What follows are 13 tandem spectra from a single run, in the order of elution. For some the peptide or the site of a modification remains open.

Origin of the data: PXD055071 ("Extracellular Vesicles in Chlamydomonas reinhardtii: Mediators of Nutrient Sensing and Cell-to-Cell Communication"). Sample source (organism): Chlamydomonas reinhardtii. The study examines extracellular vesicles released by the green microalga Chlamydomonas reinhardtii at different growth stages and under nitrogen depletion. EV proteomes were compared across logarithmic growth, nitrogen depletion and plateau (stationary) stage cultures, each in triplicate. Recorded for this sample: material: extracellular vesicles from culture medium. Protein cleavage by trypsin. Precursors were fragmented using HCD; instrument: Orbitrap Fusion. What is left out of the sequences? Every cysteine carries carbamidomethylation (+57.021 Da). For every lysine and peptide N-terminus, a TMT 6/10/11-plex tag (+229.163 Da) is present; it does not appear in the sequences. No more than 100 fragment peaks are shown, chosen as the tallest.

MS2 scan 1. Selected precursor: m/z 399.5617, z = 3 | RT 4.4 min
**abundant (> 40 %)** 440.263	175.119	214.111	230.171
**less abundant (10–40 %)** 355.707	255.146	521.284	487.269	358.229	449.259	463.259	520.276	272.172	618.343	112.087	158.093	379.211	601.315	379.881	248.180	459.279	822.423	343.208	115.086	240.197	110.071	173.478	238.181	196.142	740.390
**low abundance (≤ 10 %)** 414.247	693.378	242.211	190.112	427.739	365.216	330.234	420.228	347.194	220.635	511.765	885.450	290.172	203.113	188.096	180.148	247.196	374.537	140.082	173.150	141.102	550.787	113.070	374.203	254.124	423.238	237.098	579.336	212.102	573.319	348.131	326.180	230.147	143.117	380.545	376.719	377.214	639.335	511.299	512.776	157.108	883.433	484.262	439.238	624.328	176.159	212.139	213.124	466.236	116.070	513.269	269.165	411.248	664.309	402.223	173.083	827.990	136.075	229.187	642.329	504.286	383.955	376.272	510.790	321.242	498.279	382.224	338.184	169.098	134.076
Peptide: unidentified

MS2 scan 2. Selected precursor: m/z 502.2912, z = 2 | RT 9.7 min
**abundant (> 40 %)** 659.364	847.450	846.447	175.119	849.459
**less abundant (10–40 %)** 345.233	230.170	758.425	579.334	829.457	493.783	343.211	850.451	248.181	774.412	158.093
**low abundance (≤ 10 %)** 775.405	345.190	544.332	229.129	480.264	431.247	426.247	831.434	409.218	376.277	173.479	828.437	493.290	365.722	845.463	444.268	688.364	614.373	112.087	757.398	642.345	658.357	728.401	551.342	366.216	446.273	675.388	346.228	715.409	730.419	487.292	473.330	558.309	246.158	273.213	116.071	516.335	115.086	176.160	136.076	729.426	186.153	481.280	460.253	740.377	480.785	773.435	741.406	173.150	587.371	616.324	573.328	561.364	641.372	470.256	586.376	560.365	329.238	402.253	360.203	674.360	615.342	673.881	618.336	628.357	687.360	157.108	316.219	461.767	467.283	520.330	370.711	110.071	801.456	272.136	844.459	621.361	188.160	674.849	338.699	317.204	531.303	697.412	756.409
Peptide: none found

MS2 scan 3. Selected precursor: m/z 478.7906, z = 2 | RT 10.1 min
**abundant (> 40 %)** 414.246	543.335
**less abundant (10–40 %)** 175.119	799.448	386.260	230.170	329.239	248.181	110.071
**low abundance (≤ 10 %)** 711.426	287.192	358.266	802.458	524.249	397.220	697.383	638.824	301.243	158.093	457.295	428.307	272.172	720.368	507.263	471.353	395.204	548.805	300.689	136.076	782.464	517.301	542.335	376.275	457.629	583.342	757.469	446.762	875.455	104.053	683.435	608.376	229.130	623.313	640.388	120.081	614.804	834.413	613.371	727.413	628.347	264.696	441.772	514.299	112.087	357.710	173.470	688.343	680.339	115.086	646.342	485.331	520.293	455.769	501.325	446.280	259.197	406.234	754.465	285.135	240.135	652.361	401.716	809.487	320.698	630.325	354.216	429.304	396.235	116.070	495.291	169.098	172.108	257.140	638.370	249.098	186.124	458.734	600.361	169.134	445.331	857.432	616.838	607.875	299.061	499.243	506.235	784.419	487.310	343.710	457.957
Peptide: VVDPAAR
Reliability: 60%
Runners-up: none close
Peak labels: 414.246 y4, 543.335 b3, 175.119 y1, 230.170 intact tag, 329.239 b1, 711.426 b5, 397.220 y4-NH3, 301.243 a1, 158.093 y1-NH3, 428.307 b2, 782.464 b6, 683.435 a5, 229.130 y2-NH3, 640.388 b4, 628.347 y6, 112.087 Imm-R-NH3, 754.465 a6, 240.135 PAA internal, 396.235 y4-H2O, 169.098 PA internal

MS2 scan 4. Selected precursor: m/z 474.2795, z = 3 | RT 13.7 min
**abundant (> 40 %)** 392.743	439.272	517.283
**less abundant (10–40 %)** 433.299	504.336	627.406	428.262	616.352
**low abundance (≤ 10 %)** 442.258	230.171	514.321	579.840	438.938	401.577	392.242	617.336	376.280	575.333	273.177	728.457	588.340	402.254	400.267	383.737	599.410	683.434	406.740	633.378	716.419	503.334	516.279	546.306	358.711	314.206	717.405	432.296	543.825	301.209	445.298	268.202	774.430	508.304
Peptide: unidentified

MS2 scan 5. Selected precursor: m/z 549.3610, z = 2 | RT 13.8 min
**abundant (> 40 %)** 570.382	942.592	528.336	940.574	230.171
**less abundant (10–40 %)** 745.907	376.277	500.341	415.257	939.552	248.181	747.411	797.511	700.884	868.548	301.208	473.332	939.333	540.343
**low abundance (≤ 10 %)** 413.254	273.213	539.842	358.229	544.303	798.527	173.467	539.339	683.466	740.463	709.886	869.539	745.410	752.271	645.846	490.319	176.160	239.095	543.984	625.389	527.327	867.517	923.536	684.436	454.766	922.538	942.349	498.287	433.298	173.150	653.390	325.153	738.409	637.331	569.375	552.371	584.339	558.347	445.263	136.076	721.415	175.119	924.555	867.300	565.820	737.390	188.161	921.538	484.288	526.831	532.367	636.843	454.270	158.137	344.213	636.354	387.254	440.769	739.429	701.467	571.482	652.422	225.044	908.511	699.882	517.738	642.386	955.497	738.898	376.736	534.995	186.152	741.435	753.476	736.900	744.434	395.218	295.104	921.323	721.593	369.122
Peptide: AGGLPPK
Reliability: 85%
Runners-up: none close
Peak labels: 570.382 y3, 528.336 b4, 230.171 intact tag, 376.277 y1, 500.341 a4, 797.511 y6, 301.208 b1, 473.332 y2, 273.213 a1, 358.229 b2, 683.466 y4, 625.389 b5, 552.371 y3-H2O, 387.254 a3

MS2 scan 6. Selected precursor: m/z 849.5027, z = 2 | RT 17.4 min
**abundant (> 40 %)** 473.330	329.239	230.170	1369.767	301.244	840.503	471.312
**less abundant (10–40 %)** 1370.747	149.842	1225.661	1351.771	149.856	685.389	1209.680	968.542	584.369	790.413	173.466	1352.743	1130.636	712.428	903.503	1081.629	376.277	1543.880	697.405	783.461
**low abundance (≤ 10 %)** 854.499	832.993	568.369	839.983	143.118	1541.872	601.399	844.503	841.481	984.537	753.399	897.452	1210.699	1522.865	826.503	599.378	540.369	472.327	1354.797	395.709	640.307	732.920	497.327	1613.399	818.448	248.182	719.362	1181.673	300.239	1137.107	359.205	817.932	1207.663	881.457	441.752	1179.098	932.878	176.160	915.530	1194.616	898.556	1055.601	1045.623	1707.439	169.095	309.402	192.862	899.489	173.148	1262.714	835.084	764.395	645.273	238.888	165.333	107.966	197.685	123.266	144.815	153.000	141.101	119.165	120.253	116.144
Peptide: none found

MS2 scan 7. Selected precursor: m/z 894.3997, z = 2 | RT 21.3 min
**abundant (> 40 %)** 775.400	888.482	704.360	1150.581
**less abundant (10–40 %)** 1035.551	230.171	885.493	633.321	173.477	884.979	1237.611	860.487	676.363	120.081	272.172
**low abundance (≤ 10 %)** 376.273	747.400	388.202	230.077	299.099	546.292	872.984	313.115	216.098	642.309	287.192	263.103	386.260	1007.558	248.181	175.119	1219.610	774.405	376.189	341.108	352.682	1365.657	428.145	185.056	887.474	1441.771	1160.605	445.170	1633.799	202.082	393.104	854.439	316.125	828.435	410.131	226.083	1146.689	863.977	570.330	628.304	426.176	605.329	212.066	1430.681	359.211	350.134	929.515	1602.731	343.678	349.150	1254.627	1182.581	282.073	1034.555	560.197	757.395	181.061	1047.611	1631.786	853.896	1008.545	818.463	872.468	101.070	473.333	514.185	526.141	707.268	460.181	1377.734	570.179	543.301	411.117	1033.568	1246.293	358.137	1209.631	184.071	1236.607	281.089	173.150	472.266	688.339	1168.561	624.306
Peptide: no confident match

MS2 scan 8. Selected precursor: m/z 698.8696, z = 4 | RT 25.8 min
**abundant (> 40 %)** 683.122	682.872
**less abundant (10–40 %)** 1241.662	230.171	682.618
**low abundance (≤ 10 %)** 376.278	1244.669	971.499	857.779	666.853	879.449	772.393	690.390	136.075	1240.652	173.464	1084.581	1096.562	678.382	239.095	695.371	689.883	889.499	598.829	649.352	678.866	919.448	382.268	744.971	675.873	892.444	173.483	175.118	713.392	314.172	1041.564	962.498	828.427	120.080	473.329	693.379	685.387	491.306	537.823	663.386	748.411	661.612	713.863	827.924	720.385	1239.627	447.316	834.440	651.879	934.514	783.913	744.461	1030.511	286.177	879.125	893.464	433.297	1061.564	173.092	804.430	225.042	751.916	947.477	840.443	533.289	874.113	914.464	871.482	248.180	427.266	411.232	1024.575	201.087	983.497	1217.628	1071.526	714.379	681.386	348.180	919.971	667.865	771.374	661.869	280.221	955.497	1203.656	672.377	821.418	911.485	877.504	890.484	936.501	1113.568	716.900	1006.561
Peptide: KM[+15.9949]FQELDEALYEECKR
Reliability: 70%
Runners-up: none close
Peak labels: 683.122 parent-CH4SO++++ isotope, 682.872 parent-CH4SO++++, 230.171 intact tag, 136.075 Imm-Y, 649.352 y8++, 892.444 y12++, 175.118 y1, 828.427 y11++ isotope, 120.080 Imm-F, 748.411 b8++, 713.863 y9++, 827.924 y11++, 783.913 b9++, 804.430 y4-NH3, 947.477 y13-H2O++, 840.443 b10++, 411.232 y4++, 771.374 y10++, 1113.568 y6

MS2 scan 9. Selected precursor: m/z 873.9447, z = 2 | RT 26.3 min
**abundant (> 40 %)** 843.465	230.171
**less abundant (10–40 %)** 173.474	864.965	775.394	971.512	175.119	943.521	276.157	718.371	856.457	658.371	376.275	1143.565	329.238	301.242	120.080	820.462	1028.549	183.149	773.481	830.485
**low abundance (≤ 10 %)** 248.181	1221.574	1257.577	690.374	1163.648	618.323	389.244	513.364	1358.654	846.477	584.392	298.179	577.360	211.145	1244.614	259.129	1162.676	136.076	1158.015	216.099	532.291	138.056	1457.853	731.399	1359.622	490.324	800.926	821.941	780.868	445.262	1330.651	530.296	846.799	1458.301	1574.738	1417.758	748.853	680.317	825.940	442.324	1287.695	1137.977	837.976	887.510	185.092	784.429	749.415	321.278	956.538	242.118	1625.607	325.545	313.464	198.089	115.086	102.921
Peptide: no confident match

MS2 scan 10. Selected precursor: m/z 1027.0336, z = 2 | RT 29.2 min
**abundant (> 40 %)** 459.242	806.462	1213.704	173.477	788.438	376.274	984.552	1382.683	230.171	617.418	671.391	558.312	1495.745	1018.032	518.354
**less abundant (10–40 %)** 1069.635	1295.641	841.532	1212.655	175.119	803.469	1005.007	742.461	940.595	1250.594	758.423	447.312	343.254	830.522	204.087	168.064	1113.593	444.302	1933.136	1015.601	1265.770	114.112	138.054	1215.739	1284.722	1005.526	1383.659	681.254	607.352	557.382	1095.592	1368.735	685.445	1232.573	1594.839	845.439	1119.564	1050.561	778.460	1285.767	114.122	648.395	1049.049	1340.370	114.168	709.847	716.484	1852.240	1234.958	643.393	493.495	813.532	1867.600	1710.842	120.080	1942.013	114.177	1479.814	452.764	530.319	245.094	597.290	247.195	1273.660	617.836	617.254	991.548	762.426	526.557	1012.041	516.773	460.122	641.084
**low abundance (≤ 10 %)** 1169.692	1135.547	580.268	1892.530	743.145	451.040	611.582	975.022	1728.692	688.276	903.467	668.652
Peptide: NDVLSSGCSTPASFILR
Reliability: 95%
Runners-up: none close
Peak labels: 459.242 b2, 1382.683 y13, 230.171 intact tag, 671.391 b4, 558.312 b3, 1495.745 y14, 1018.032 parent-H2O++, 1295.641 y12, 175.119 y1, 803.469 y7, 1250.594 b10, 758.423 b5, 1232.573 b10-H2O, 1594.839 y15, 643.393 a4, 120.080 Imm-F, 452.764 y8++, 530.319 a3, 991.548 y9

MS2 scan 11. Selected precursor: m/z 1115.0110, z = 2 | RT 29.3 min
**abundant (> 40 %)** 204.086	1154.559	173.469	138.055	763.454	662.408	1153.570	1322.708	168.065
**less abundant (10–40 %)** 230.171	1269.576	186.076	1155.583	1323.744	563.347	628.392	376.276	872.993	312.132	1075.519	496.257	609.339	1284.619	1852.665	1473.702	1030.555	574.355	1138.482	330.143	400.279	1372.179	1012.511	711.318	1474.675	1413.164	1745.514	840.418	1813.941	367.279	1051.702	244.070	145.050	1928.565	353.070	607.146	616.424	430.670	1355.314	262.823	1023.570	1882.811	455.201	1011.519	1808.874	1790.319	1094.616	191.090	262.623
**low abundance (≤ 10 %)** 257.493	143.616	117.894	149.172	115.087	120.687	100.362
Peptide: no confident match

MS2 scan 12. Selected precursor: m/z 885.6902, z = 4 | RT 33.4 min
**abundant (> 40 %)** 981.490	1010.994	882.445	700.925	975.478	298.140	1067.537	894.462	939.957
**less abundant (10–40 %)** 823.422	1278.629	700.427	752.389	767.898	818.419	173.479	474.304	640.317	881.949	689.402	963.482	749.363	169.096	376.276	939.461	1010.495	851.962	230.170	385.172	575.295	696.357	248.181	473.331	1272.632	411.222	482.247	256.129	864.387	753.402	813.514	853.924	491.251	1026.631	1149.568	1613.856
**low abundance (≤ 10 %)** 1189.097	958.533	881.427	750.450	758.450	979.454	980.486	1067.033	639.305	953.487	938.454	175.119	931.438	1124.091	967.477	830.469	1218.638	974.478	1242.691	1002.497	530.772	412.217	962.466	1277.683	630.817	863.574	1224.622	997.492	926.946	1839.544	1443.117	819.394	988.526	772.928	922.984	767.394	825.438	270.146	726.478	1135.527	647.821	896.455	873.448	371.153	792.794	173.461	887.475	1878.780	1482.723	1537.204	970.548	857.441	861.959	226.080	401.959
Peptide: not identified

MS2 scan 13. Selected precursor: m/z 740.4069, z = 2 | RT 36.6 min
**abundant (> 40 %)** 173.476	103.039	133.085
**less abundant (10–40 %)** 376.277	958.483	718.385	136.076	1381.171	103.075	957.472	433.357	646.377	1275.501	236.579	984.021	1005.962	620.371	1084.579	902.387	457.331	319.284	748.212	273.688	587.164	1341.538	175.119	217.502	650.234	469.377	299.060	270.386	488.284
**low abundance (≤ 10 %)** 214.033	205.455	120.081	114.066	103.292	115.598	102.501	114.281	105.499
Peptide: not identified